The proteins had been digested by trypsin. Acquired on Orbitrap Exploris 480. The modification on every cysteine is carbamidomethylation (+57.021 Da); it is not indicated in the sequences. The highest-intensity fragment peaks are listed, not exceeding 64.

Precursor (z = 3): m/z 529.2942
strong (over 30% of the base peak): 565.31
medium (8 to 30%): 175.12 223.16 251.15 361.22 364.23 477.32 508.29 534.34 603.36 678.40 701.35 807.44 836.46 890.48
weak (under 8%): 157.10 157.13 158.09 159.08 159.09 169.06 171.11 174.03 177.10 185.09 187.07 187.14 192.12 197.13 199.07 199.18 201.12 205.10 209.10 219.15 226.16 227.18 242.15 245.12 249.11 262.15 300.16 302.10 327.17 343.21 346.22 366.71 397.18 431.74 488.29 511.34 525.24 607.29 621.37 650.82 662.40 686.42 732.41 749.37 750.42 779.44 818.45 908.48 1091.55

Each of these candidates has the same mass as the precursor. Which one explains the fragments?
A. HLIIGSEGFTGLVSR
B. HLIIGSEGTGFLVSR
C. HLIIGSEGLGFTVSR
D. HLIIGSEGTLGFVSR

HLIIGSEGTLGFVSR (D). b and y ions with a match: 12 for A, 14 for B, 12 for C and 16 for D.

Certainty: 99%
Explained peaks:
m/z 158.09: y1-NH3
m/z 159.08: internal-GT
m/z 169.06: internal-EG-H2O
m/z 171.11: internal-IG
m/z 175.12: y1
m/z 177.10: internal-GF-CO
m/z 187.07: internal-EG
m/z 199.18: internal-LI-CO
m/z 205.10: internal-GF
m/z 223.16: a2
m/z 227.18: internal-LI
m/z 245.12: y2-NH3
m/z 251.15: b2
m/z 262.15: y2
m/z 343.21: y3-H2O
m/z 346.22: b3-H2O
m/z 361.22: y3
m/z 364.23: b3
m/z 366.71: b7-H2O(2+)
m/z 477.32: b4
m/z 508.29: y4
m/z 534.34: b5
m/z 565.31: y5
m/z 603.36: b6-H2O
m/z 621.37: b6
m/z 678.40: y6
m/z 732.41: b7-H2O
m/z 750.42: b7
m/z 779.44: y7
m/z 807.44: b8
m/z 818.45: y8-H2O
m/z 836.46: y8
m/z 890.48: b9-H2O
m/z 908.48: b9
m/z 1091.55: y11-H2O